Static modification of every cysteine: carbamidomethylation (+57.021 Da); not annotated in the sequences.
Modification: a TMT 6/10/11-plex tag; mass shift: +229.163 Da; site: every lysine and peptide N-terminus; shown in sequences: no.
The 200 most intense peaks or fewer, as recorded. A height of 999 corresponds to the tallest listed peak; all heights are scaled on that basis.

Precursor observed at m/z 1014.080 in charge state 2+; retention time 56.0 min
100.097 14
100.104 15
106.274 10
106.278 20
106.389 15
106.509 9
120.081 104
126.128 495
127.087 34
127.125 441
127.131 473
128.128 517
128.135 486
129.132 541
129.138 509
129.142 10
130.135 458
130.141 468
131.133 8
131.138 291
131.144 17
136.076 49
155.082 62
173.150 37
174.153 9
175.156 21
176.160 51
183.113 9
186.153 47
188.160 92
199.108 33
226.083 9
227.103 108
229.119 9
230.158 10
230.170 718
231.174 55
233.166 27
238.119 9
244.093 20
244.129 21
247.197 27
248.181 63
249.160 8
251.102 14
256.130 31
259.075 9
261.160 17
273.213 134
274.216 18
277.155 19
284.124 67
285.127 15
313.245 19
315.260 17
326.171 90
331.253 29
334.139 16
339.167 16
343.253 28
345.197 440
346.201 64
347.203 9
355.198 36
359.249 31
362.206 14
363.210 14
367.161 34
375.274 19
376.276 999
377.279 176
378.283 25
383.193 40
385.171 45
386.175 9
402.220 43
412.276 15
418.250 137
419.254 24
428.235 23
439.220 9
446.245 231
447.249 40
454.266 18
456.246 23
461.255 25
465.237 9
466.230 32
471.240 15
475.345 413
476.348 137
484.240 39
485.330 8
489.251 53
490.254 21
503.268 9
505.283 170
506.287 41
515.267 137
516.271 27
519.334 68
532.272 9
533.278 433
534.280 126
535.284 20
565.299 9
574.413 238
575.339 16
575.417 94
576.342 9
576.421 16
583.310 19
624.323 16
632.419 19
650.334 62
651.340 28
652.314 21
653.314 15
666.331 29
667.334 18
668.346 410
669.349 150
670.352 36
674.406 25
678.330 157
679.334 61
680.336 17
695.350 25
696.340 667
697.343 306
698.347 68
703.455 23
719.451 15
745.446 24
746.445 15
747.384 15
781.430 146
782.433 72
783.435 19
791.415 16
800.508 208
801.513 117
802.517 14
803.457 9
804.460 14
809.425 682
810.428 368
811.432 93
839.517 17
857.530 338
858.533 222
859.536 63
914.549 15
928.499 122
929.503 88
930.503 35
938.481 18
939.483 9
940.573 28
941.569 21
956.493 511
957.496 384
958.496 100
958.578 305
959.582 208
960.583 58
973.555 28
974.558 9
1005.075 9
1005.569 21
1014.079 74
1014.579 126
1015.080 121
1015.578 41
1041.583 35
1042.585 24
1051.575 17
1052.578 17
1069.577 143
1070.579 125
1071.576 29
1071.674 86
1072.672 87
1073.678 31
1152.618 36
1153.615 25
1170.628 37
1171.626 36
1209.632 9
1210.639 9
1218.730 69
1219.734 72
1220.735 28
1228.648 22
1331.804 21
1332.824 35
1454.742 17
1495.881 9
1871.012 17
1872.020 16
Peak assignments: 120.081 (imm. F), 126.128 (reporter ion), 127.087 (internal GP-CO), 127.125 (reporter ion), 127.131 (reporter ion), 128.128 (reporter ion), 128.135 (reporter ion), 129.132 (reporter ion), 129.138 (reporter ion), 129.142 (reporter ion), 130.135 (reporter ion), 130.141 (reporter ion), 131.133 (reporter ion), 131.138 (reporter ion), 131.144 (reporter ion), 136.076 (imm. Y), 155.082 (internal GP), 199.108 (internal PE-CO), 227.103 (internal PE), 229.119 (internal EV), 230.170 (cleaved tag), 231.174 (cleaved tag 13C), 233.166 (internal LF-CO), 238.119 (internal TGP-H2O), 249.160 (internal YL-CO), 251.102 (internal SY), 256.130 (internal TGP), 261.160 (internal LF), 277.155 (internal YL), 284.124 (internal GPE), 285.127 (internal GPE 13C), 326.171 (internal PEV), 345.197 (b1), 346.201 (b1 13C), 347.203 (b1 13C2), 359.249 (y1-NH3), 362.206 (internal FIT), 376.276 (y1), 377.279 (y1 13C), 378.283 (y1 13C2), 383.193 (internal GPEV), 385.171 (internal TGPE), 386.175 (internal TGPE 13C), 418.250 (a2), 419.254 (a2 13C), 428.235 (b2-H2O), 446.245 (b2), 447.249 (b2 13C), 465.237 (internal TSYL), 475.345 (y2), 476.348 (y2 13C), 505.283 (a3), 506.287 (a3 13C), 515.267 (b3-H2O), 516.271 (b3-H2O 13C), 533.278 (b3), 534.280 (b3 13C), 535.284 (b3 13C2), 574.413 (y3), 575.417 (y3 13C), 576.421 (y3 13C2), 668.346 (a4), 669.349 (a4 13C), 670.352 (a4 13C2), 678.330 (b4-H2O), 679.334 (b4-H2O 13C), 680.336 (b4-H2O 13C2), 696.340 (b4), 697.343 (b4 13C), 698.347 (b4 13C2), 703.455 (y4), 781.430 (a5), 782.433 (a5 13C), 783.435 (a5 13C2), 791.415 (b5-H2O), 800.508 (y5), 801.513 (y5 13C), 802.517 (y5 13C2), 809.425 (b5), 810.428 (b5 13C), 811.432 (b5 13C2), 839.517 (y6-H2O), 857.530 (y6), 858.533 (y6 13C), 859.536 (y6 13C2), 928.499 (a6), 929.503 (a6 13C), 930.503 (a6 13C2), 938.481 (b6-H2O), 939.483 (b6-H2O 13C), 940.573 (y7-H2O), 941.569 (y7-H2O 13C), 956.493 (b6), 957.496 (b6 13C), 958.496 (b6 13C2), 958.578 (y7), 959.582 (y7 13C), 960.583 (y7 13C2), 1005.075 (precursor-H2O²⁺), 1005.569 (precursor-NH3²⁺), 1014.079 (precursor²⁺), 1014.579 (precursor²⁺ 13C), 1015.080 (precursor²⁺ 13C2), 1015.578 (precursor²⁺ 13C3), 1041.583 (a7), 1042.585 (a7 13C), 1051.575 (b7-H2O), 1052.578 (b7-H2O 13C), 1069.577 (b7), 1070.579 (b7 13C), 1071.576 (b7 13C2), 1152.618 (b8-H2O), 1153.615 (b8-H2O 13C), 1170.628 (b8), 1171.626 (b8 13C), 1209.632 (b9-H2O), 1210.639 (b9-H2O 13C), 1218.730 (y9), 1219.734 (y9 13C), 1220.735 (y9 13C2), 1331.804 (y10)
Suggested sequence: DTSYLFITGPEVVK
Confidence: 99%
Not ruled out: -
Elemental formula: C89[13C]8H153N17[15N]2O27; Calculated monoisotopic mass: 2026.1392 Da; Cleavages seen: 13 of 13; Source protein: Propionyl-CoA carboxylase beta chain, mitochondrial (Pccb, Q99MN9); Position in protein: 221-234; Species: Mus musculus; Order taken from the database: none

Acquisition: Biological source: Mus musculus. Experimental condition: strain: C57BL/6 background; material: tibialis anterior muscle; health: mixed: healthy and Duchenne muscular dystrophy models; multiplexed genotypes: wild type, mdx, mdx52 (3 mice each); fraction: IEF fraction 32. Protease used: trypsin. Acquisition: HCD on Q Exactive.